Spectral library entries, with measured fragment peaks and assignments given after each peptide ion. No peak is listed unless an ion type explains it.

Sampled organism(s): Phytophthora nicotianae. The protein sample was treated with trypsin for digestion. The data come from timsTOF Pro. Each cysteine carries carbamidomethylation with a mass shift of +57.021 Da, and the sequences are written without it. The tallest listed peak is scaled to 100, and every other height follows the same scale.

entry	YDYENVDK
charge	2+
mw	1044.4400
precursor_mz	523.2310
ProductMz,intensity %,Annotation
251.104,6,a2
262.143,3,y2
279.104,7,b2
293.113,1,YE internal
361.212,3,y3
407.159,2,YEN internal
408.143,3,DYE internal
475.256,10,y4
571.209,2,b4
604.296,28,y5
668.224,1,b5-17
750.344,2,y6-17
767.362,100,y6
784.317,2,b6
864.378,9,y7-18
865.366,3,y7-17
882.389,93,y7
P(correct): 99%

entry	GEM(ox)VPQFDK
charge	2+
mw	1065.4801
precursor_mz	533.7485
ProductMz,intensity %,Annotation
334.109,12,b3
373.190,2,PQF internal
433.175,6,b4
488.213,9,PQFD internal
530.228,2,b5
537.267,7,y4
634.322,100,y5
640.280,3,b6-18
733.388,32,y6
816.420,5,y7-64
880.423,27,y7
920.380,5,b8
945.474,2,y8-64
P(correct): 99%

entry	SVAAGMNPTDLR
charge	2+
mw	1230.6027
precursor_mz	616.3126
ProductMz,intensity %,Annotation
288.202,7,y2
311.172,7,b4-18
329.184,10,b4
504.278,8,y4
517.250,6,b6
523.264,7,y10^2+
601.332,59,y5
607.303,8,prec-18^2+
715.382,63,y6
846.419,26,y7
903.433,100,y8
974.473,50,y9
1045.516,62,y10
1231.612,27,prec
P(correct): 99%

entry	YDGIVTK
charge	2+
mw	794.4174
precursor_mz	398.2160
ProductMz,intensity %,Annotation
248.163,2,y2
279.101,5,b2
329.220,1,y3-18
336.122,1,b3
347.231,9,y3
371.232,3,GIVT internal
385.214,4,DGIV internal
517.338,34,y5
614.354,11,y6-18
632.364,100,y6
P(correct): 99%